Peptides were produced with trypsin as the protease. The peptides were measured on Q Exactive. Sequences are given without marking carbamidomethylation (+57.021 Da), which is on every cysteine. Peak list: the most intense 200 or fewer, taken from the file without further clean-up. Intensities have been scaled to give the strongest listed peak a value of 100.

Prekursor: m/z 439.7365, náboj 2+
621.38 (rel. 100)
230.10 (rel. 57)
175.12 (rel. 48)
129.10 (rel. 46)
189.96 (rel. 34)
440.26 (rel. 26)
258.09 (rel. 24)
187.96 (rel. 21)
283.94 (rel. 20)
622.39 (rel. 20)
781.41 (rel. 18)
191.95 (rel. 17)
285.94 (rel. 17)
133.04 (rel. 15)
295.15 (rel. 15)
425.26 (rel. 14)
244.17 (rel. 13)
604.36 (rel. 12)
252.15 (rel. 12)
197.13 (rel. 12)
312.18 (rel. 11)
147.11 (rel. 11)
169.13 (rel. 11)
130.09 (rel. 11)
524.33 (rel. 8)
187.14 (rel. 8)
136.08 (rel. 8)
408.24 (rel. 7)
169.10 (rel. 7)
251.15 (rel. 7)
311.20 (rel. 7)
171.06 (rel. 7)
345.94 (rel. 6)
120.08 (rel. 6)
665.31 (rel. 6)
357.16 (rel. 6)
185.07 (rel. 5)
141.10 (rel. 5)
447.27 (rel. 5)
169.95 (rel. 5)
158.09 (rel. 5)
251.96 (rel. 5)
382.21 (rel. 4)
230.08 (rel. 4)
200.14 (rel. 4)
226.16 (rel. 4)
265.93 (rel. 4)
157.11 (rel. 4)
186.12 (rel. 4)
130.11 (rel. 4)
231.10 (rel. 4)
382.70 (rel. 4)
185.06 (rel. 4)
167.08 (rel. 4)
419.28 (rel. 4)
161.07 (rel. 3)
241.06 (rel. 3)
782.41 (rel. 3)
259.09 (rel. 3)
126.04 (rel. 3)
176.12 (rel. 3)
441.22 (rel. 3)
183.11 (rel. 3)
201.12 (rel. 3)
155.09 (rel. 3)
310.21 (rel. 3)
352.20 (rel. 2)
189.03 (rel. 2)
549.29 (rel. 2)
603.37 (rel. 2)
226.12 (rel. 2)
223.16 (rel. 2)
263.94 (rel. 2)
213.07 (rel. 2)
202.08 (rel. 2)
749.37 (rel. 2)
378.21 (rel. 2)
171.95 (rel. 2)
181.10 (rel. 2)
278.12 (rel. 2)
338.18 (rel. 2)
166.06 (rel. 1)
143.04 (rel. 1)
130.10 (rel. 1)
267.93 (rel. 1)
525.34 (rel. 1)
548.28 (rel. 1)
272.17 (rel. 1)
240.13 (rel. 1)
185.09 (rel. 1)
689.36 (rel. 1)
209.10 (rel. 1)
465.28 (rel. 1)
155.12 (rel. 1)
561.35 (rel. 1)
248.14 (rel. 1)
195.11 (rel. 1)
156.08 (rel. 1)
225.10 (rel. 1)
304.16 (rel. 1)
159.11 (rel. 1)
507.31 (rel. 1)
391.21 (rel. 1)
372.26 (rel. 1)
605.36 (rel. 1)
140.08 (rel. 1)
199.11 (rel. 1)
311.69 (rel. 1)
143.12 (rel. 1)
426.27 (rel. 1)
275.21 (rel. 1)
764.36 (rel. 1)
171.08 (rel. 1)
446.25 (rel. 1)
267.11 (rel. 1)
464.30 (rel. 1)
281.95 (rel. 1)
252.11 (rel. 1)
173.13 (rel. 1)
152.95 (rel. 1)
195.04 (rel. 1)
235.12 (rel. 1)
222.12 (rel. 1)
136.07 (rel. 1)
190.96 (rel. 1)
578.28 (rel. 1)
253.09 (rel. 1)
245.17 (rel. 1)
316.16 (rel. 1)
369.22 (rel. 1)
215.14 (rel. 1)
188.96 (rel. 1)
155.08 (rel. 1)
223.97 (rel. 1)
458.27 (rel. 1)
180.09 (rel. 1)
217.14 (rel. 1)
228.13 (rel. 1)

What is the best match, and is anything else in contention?
PCPVIHR (99%)

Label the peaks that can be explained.
m/z 621.38: y5
m/z 230.10: a2
m/z 175.12: y1
m/z 258.09: b2
m/z 622.39: y5+i
m/z 781.41: y6
m/z 133.04: imm C(cam)
m/z 295.15: y2-NH3
m/z 425.26: y3
m/z 604.36: y5-NH3
m/z 197.13: internal PV
m/z 312.18: y2
m/z 169.13: internal PV-CO
m/z 524.33: y4
m/z 408.24: y3-NH3
m/z 251.15: internal IH
m/z 311.20: y5^2
m/z 357.16: internal CPV
m/z 447.27: internal PVIH
m/z 158.09: y1-NH3
m/z 157.11: y1-H2O
m/z 231.10: a2+i
m/z 382.70: y6-NH3^2
m/z 782.41: y6+i
m/z 259.09: b2+i
m/z 176.12: y1+i
m/z 310.21: internal PVI
m/z 549.29: b5-H2O
m/z 223.16: internal IH-CO
m/z 525.34: y4+i
m/z 507.31: y4-NH3
m/z 391.21: y6^2
m/z 605.36: y5-NH3+i
m/z 311.69: y5^2+i
m/z 426.27: y3+i

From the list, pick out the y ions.
y1, y2, y3, y4, y5 and y6.

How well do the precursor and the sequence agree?
The theoretical m/z is 439.7369, which gives an error of -0.9 ppm.

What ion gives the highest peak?
mz=621.38; ion=y5; description=the last 5 residues (PVIHR), charge 1+